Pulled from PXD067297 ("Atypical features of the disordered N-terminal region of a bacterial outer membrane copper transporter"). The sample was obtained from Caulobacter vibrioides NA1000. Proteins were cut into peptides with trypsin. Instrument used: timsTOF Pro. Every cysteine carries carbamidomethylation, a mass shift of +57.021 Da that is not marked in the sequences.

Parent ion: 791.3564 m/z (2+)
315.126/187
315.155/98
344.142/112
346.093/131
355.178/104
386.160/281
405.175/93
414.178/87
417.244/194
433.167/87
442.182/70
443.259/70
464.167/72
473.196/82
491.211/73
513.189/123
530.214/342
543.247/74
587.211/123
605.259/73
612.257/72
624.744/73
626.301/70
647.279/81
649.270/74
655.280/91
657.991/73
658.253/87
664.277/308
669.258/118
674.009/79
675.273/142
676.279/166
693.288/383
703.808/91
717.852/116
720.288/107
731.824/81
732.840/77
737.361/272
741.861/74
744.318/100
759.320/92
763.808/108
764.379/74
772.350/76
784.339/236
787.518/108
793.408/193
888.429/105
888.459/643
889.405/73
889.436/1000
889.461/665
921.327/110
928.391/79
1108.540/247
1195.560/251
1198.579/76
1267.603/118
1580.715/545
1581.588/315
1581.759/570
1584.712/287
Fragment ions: 417.244 -> y3 +IER; 888.459 -> y7; 1108.540 -> y9 +GY; 1195.560 -> y10 +S; 315.126 -> b3 +NEA; 386.160 -> b4 +A; 473.196 -> b5 +S; 530.214 -> b6 +G; 693.288 -> b7 +Y; 513.189 -> b6-NH3; 675.273 -> b7-H2O; 1580.715 -> p; 405.175 -> int. SGYP; 676.279 -> b7-H2O isotope; 889.461 -> y7 isotope
Call: NEAASGYPPYNIER with an M+1 precursor (50%)